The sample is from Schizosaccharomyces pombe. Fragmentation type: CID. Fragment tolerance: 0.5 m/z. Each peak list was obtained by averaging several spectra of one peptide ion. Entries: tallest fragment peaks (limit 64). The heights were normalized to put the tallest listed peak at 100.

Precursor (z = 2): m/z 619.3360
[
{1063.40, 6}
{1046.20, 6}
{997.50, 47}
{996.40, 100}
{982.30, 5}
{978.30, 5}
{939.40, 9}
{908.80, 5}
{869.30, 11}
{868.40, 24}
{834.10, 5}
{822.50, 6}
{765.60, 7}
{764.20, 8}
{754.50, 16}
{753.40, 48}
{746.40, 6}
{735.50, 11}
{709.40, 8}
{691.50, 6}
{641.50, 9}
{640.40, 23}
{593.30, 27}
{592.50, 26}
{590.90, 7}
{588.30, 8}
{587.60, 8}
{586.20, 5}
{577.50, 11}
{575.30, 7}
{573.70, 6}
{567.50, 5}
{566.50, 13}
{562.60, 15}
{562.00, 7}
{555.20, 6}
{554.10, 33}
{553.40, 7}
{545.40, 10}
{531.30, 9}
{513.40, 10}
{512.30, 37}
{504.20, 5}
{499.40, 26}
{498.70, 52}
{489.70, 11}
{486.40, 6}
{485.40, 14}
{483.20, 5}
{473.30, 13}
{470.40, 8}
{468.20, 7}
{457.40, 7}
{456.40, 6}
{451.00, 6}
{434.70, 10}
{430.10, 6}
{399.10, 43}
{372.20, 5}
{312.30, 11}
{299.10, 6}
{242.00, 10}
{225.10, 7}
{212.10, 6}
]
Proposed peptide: LQGADLQLSHR (0.99)
Elemental formula: C52H88N18O17
Monoisotopic mass: 1236.6575 Da
Explained intensity: 58%
Source protein: PRA1-like protein (SPCC306.02c, Q9UUN5)
Position in protein: 100-110
Ion assignments: 996.40 [y9], 498.70 [y9++], 753.40 [y6], 997.50 [y9 iso1], 399.10 [y3], 512.30 [y4], 868.40 [y7], 640.40 [y5], 754.50 [y6 iso1], 485.40 [b5], 869.30 [y7 iso1], 312.30 [y2], 434.70 [y7++], 513.40 [y4 iso1], 242.00 [b2], 641.50 [y5 iso1], 939.40 [y8], 470.40 [y8++], 709.40 [b7-NH3], 225.10 [b2-NH3], 468.20 [b5-NH3], 1063.40 [b10], 299.10 [b3], 822.50 [b8-NH3]